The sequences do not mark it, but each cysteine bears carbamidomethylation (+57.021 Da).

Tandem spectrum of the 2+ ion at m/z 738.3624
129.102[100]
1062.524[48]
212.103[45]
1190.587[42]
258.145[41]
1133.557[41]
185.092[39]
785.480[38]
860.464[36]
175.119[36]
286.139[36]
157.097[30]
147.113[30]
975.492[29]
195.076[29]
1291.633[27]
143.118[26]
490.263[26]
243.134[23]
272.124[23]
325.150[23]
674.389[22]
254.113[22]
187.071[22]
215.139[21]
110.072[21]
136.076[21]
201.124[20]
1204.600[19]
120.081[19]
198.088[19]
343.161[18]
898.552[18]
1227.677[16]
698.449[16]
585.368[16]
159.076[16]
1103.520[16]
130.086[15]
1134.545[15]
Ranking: {"SPSAASDWAISLDR": 0.99}
Modifications: none; Error: +3.4 ppm; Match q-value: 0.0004; Protein: Glycoside hydrolase family protein 48 (PSYICH_LOCUS4914, A0A9P0CRY6); Residues: 367-380; Organism: Psylliodes chrysocephalus; Observed mass: 1474.710 Da; Order not fixed by the main ion series: S1-P2, A9-I10, S11-D13
Explained peaks: 175.119 [y1+], 490.263 [y4+], 674.389 [y6+], 860.464 [y7+], 975.492 [y8+], 1062.524 [y9+], 1133.557 [y10+], 1204.600 [y11+], 1291.633 [y12+], 185.092 [b2+], 272.124 [b3+], 343.161 [b4+], 254.113 [b3-H2O+], 325.150 [b4-H2O+], 157.097 [a2+]

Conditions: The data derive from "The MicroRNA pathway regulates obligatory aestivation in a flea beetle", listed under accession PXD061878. Origin (species): Psylliodes chrysocephalus. Recorded for this sample: material: whole body, adult females (pool of 4). The protease used was trypsin. Mass spectrometer Q Exactive, fragmentation HCD.